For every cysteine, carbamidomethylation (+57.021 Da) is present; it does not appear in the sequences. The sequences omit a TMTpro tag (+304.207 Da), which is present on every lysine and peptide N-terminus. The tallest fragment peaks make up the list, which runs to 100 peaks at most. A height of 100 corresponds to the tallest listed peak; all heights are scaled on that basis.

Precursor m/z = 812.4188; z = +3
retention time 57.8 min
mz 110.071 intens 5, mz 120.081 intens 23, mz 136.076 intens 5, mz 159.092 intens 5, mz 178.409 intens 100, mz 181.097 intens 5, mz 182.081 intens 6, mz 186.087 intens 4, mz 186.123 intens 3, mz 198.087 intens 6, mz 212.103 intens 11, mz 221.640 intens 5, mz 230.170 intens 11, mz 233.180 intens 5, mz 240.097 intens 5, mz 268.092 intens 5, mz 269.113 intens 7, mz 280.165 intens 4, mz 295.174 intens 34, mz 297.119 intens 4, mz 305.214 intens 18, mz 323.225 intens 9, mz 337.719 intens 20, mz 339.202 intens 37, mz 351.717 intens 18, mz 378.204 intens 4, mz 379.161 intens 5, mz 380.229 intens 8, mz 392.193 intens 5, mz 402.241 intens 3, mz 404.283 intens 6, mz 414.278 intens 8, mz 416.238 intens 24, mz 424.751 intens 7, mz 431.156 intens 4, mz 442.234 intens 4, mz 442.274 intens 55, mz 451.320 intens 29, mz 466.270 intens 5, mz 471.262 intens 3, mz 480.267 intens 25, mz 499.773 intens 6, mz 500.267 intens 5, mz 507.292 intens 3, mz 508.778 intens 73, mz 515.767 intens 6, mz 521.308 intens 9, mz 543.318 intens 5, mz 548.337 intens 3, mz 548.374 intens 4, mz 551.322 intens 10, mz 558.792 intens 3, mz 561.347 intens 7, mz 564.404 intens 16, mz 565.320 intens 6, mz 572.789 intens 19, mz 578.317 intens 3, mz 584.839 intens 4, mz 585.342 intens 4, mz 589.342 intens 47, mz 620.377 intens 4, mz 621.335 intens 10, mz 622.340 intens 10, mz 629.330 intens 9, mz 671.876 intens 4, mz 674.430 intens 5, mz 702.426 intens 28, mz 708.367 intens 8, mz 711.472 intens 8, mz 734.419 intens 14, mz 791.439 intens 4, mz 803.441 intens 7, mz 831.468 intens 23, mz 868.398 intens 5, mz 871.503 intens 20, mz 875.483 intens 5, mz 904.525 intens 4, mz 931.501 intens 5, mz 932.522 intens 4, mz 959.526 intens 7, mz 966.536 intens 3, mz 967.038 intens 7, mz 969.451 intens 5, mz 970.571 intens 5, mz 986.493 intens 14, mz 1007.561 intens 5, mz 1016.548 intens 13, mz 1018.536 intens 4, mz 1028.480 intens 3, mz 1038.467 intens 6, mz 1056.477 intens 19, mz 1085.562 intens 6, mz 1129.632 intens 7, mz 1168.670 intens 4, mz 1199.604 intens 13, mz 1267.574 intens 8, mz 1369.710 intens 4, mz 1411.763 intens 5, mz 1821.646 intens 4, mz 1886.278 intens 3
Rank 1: VGSCCTSPNPTVCFLK [confident, 99%]
PTMs: only the fixed ones; Molecular formula: C92[13C]14H173N23[15N]4O31S3; Calculated mass: 2434.2304 Da; Matched intensity: 18%; Backbone bonds with an ion: 12 of 15; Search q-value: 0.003; Protein: Vitamin D-binding protein (GC, Q3MHN5); Residues: 186-201; Species: Bos taurus; Specificity: one end was not made by the enzyme
Assigned peaks: 120.08 -> imm F; 305.21 -> tag ion; 404.28 -> b1; 451.32 -> y1; 548.34 -> b3; 564.40 -> y2; 584.84 -> y7++; 585.34 -> y7++ 13C; 708.37 -> b4; 711.47 -> y3; 868.40 -> b5; 871.50 -> y4; 969.45 -> b6; 970.57 -> y5; 1028.48 -> a7; 1038.47 -> b7-H2O; 1056.48 -> b7; 1168.67 -> y7; 1267.57 -> b9

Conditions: In terms of species, the sample is from Homo sapiens. Recorded for this sample: strain: HCT116; material: cell lysate; extract: soluble fraction after 48-58 °C heat gradient; multiplexed treatments: water control, O-acetyl-ADP-ribose, ADP-ribose, nicotinamide, NAD, AMP (1 mM each). The enzyme used for digestion was trypsin. The fragmentation method was HCD, and the measurements were made on Orbitrap Fusion Lumos.